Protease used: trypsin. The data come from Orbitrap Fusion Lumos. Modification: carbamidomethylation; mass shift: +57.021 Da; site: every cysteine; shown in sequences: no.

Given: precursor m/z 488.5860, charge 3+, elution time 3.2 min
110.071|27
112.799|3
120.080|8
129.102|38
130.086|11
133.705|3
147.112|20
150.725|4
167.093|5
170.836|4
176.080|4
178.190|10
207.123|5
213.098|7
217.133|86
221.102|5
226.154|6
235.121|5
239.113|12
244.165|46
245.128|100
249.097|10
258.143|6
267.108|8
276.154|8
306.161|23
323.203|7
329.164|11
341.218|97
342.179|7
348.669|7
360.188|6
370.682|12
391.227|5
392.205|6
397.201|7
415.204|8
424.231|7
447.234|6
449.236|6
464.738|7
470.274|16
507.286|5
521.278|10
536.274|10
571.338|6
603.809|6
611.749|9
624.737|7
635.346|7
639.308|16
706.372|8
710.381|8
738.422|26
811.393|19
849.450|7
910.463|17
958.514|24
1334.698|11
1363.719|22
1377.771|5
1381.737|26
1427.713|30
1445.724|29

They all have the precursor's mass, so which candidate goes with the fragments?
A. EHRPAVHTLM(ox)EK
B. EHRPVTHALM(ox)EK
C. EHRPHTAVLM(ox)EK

Chosen: C (EHRPHTAVLM(ox)EK).

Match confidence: secure, 99%
Peaks accounted for:
y1	147.112
y2	276.154
y4	536.274
y5	635.346
y6	706.372
y11	1334.698
b2	267.108
b5²⁺	329.164
b7²⁺	415.204
b8²⁺	464.738
b9²⁺	521.278
y1-H2O	129.102
y1-NH3	130.086
y2-H2O	258.143
y5-CH4SO	571.338
b2-H2O	249.097
b5-H2O	639.308
b6-H2O²⁺	370.682
b7-H2O	811.393
b8-H2O	910.463
a2	239.113
imm. H	110.071